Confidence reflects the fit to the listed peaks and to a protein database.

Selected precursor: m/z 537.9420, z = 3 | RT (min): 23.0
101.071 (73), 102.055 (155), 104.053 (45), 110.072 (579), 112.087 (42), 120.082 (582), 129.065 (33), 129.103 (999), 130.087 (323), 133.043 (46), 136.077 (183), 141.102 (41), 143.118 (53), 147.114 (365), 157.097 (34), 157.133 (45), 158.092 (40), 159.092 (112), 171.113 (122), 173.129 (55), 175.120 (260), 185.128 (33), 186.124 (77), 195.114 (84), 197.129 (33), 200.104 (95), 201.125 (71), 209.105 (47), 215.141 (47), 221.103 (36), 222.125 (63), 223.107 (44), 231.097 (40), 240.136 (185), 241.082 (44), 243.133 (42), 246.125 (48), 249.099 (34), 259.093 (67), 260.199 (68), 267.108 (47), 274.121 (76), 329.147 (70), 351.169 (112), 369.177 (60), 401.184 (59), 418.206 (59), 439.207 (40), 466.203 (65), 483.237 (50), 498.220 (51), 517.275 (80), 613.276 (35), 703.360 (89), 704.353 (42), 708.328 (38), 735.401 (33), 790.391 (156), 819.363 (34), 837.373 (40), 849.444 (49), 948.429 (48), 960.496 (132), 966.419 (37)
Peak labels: 101.071: imm Q, 102.055: imm E, 110.072: imm H, 120.082: imm F, 129.103: y1-H2O, 130.087: y1-NH3, 147.114: y1, 222.125: b2-H2O, 223.107: b2-NH3, 240.136: b2, 260.199: y2, 329.147: internal-AQE, 351.169: b3-H2O, 369.177: b3, 439.207: b7^2+, 466.203: b8-NH3^2+, 498.220: b4, 735.401: y6, 948.429: b8
Suggested sequence: [Gln->pyro-Glu]-QKEELEHAQEFLK
ID confidence: 0.99
Modifications: cyclisation to pyroglutamate on the N-terminus
Error: +6.3 ppm
Bonds covered: 7 of 12
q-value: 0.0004

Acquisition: Organisms in this study: Rattus norvegicus and Clonorchis sinensis. Conditions of this sample: time: adult stage. Protein cleavage by trypsin. Source instrument: LTQ Orbitrap Elite.